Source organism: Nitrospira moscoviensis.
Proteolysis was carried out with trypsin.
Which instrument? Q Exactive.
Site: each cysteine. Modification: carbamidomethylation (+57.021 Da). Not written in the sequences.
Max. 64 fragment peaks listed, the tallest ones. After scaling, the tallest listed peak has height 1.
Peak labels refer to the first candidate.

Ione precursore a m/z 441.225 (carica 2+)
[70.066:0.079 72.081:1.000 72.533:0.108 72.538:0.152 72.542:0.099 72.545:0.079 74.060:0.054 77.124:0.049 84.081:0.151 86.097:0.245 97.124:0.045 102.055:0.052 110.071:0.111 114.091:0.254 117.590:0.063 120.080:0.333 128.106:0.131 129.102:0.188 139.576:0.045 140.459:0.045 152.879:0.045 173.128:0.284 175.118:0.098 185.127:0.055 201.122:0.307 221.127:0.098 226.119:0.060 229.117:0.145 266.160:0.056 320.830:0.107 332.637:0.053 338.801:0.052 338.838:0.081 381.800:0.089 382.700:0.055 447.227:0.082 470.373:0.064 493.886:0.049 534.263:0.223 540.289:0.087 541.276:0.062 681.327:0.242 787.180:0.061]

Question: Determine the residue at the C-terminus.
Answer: Arginine, R.

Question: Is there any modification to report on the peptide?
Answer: Negative.

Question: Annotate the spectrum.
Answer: y1 +R 175.12; y4 +GNT 447.23; y5 +S 534.26; y6 +F 681.33; b2 +VT 201.12; a2 173.13; immonium V 72.08; immonium T 74.06; immonium F 120.08

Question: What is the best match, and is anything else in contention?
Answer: VTFSGNTR
Posterior probability: 98%